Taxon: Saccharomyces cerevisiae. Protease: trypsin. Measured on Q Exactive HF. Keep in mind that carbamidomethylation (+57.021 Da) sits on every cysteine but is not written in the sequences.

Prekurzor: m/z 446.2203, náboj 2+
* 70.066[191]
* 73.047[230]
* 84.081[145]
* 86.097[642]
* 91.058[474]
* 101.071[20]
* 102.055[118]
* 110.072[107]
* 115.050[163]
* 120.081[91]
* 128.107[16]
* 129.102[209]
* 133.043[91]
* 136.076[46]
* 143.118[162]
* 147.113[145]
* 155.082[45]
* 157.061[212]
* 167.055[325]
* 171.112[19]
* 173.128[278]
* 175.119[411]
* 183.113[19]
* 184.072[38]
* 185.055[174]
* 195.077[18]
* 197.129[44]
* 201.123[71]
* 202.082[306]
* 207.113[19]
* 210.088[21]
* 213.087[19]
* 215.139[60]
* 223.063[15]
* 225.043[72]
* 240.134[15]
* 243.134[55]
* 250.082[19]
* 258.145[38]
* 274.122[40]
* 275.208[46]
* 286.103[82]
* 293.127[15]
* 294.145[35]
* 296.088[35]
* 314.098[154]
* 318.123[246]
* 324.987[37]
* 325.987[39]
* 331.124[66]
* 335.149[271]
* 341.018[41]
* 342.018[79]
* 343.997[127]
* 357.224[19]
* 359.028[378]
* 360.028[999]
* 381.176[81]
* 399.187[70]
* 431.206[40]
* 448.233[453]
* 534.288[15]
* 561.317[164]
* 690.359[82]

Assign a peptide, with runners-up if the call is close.
SNELICR
How sure: 0.98

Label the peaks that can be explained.
86.097 [Imm-L/I] | 102.055 [Imm-E] | 133.043 [Imm-C(cam)] | 175.119 [y1] | 184.072 [b2-H2O] | 185.055 [b2-NH3] | 202.082 [b2] | 314.098 [b3-NH3] | 318.123 [y2-NH3] | 331.124 [b3] | 335.149 [y2] | 431.206 [y3-NH3] | 448.233 [y3] | 561.317 [y4] | 690.359 [y5]

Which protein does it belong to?
Ribonucleoside-diphosphate reductase small chain 1 (RNR2, P09938), residues 265 to 271.

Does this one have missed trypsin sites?
No.

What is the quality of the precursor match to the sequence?
The computed m/z is 446.2213; the error is therefore -2.2 ppm.

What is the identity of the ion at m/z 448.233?
m/z 448.233 is labelled y3, which refers to the last 3 residues (ICR), charge 1+.